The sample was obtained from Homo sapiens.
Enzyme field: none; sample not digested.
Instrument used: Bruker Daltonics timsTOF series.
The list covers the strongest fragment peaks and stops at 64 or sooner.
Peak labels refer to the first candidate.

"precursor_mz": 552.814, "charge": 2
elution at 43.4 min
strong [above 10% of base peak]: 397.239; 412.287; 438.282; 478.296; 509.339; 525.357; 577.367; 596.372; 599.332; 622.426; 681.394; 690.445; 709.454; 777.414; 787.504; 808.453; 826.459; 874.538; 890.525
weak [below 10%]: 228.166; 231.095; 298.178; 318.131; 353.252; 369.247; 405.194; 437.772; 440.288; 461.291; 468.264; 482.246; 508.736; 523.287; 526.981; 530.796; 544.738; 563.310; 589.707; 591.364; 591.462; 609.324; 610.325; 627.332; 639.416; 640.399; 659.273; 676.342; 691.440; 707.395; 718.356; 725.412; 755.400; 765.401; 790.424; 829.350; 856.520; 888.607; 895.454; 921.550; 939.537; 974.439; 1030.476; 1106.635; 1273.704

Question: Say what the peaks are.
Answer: y4 (478.296); y5 +V (577.367); y6 +L (690.445); y7 +P (787.504); y8 +S (874.538); y8^2 (437.772); b2 +TE (231.095); b3 +S (318.131); b6 +PLV (627.332); b7 +K (755.400); b8 +A (826.459); b9 +I (939.537); y8-H2O (856.520); b6-H2O (609.324); b8-H2O (808.453); b9-H2O (921.550); a6 (599.332); internal VK (228.166); internal SPL (298.178); internal SPLV (397.239); internal LVKA (412.287); internal PLVKA (509.339); internal PLVKAI (622.426); y6 isotope (691.440)

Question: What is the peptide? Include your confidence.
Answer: TESPLVKAIF
Estimated confidence: 0.99
Other candidates: none

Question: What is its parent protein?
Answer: Sterol regulatory element-binding protein 2 (SREBF2, Q12772), residues 912 to 921.